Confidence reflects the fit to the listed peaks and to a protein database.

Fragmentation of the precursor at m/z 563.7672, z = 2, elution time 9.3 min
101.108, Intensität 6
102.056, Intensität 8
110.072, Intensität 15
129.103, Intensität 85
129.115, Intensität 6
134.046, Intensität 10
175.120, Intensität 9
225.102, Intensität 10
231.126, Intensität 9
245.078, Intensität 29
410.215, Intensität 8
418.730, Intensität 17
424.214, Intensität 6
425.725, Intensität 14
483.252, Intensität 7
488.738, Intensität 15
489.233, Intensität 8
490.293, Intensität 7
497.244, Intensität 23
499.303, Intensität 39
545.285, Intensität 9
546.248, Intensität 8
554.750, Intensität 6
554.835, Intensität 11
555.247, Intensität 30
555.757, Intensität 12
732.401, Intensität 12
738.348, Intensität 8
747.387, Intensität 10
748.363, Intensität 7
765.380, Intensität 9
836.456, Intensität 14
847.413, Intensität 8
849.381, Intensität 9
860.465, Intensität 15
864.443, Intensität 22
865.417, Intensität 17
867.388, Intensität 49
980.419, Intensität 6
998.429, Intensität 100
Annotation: 134.046 is y1, 738.348 is y6, 867.388 is y7, 998.429 is y8, 545.285 is b4, 765.380 is b6, 864.443 is b7, 497.244 is b8^2+, 245.078 is y2-H2O, 849.381 is y7-H2O, 980.419 is y8-H2O, 847.413 is b7-NH3, 424.214 is b7-NH3^2+, 488.738 is b8-NH3^2+, 101.108 is a1, 554.750 is precursor-H2O^2+, 555.247 is precursor-NH3^2+, 102.056 is Imm-E, 129.115 is Imm-R
Top hit: KMERYGVED
Probability correct: 99%
Could also be: none
Calculated mass: 1125.5125 Da; Precursor error: +6.6 ppm; Matched intensity: 52%; Backbone bonds with an ion: 7 of 8; Species: Acididesulfobacillus acetoxydans; Measured neutral mass: 1125.520 Da; Order not shown by the fragments: Y5-G6

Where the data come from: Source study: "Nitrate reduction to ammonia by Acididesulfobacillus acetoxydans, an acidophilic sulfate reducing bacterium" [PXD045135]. The analysed material came from Acididesulfobacillus acetoxydans. Sample conditions: strain: DSM 29876; material: cells; medium: anoxic basal medium with glycerol and yeast extract; time: mid-exponential phase; treatment: sulfate as electron acceptor (20 mM sulfate). The enzyme used for digestion was trypsin. The mass spectrometer used was Orbitrap Exploris 480, with HCD as the fragmentation method.